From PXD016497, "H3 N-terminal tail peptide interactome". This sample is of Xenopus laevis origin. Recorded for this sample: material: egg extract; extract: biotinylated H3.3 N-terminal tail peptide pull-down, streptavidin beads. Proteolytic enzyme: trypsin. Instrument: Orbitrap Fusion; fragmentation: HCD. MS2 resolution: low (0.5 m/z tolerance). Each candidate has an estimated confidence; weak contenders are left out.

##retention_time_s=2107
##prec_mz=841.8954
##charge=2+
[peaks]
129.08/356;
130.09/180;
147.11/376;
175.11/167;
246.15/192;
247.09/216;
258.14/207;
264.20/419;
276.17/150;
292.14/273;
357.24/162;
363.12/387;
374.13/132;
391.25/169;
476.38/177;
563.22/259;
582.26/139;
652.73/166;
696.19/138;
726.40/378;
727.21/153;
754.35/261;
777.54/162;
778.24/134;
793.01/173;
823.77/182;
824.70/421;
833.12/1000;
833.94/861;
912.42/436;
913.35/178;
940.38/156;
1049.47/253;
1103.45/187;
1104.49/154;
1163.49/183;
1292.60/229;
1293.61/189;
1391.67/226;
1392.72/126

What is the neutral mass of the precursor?
Take the m/z, subtract 1.00728, multiply what remains by 2, and you get 1681.776 Da.

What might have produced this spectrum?
1. QYVENHWYSLSEK 0.99

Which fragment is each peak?
129.08 = y1-H2O, 147.11 = y1, 258.14 = y2-H2O, 264.20 = a2, 276.17 = y2, 292.14 = b2, 363.12 = y3 or a3, 374.13 = b3-NH3, 391.25 = b3, 476.38 = y4, 563.22 = y5, 582.26 = y9++, 726.40 = y6, 727.21 = y6 M+1, 754.35 = b6-NH3, 833.12 = precursor-H2O++, 912.42 = y7, 913.35 = y7 M+1, 940.38 = b7-NH3, 1049.47 = y8, 1103.45 = b8-NH3, 1104.49 = b8-NH3 M+1, 1163.49 = y9, 1292.60 = y10, 1293.61 = y10 M+1, 1391.67 = y11, 1392.72 = y11 M+1

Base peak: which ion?
The ion at m/z 833.12 is precursor-H2O++, corresponding to the whole peptide after loss of water.